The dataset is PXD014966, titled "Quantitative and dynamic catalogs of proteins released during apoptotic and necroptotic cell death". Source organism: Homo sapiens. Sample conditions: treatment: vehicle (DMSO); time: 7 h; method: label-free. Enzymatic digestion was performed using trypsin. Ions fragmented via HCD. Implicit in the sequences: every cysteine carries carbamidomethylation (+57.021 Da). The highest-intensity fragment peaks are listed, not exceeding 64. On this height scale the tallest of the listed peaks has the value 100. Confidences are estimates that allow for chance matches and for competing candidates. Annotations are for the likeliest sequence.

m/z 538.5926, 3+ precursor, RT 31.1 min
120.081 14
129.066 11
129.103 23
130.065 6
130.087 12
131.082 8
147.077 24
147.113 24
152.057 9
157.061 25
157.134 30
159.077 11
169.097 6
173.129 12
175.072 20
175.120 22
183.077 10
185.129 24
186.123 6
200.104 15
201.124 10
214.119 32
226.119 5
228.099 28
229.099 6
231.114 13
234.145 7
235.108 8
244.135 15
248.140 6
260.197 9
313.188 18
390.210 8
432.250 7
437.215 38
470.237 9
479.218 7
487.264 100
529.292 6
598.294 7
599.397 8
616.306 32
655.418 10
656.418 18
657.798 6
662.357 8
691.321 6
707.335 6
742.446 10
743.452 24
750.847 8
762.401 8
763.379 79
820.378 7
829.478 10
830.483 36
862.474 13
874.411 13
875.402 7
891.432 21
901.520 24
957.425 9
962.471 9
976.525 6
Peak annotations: {"147.113": "y1", "234.145": "y2", "432.250": "y4", "820.378": "y8", "957.425": "y9", "479.218": "y9++", "657.798": "y12++", "707.335": "y13++", "750.847": "y14++", "201.124": "b2", "129.103": "y1-H2O", "130.087": "y1-NH3", "891.432": "b8-H2O", "173.129": "a2"}
Possible sequences: {"ISVEEVHDDGTPTSK": 0.90}
Modified residues: none; Molecular formula: C67H108N18O28; Monoisotopic mass: 1612.7580 Da; Matched intensity: 15%; Bonds covered: 8 of 14; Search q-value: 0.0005; Protein match: 26S proteasome non-ATPase regulatory subunit 7 (PSMD7, P51665); Observed mass: 1612.756 Da; Peptide ends: one end was not made by the enzyme